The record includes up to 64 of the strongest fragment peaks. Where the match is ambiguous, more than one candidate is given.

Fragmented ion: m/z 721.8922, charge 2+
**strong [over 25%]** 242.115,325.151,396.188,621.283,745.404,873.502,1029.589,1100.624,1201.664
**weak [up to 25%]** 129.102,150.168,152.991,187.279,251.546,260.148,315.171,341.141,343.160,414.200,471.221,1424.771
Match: [+42.0106]-AQTAGVKPMTIAGR, probability 90%
Modifications: acetylation on the N-terminus
Calculated mass: 1441.7711 Da
Share of listed intensity explained: 85%
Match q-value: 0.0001
From protein: Uncharacterized protein LOC113501967 (LOC113501967, A0A7E5WG41)
Measured neutral mass: 1441.770 Da
Residues the ladder does not order: A1-Q2, P8-R14
Fragment annotation:
b2 242.115
a3 315.171
b3-H2O 325.151
b3 343.160
b4-H2O 396.188
b4 414.200
b5 471.221
y7 745.404
y8 873.502
y10 1029.589
y11 1100.624
y12 1201.664

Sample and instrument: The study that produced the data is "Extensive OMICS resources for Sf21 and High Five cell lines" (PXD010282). Species listed for the study: Spodoptera frugiperda and Trichoplusia ni. Recorded for this sample: strain: High Five; material: cells; extract: tryptic peptides, high pH reversed-phase prefractionated; method: MaxQuant Andromeda peak list, HCD FTMS. Enzymatic digestion was performed using trypsin. Fragments with a clear isotope pattern were recalculated as singly charged ions.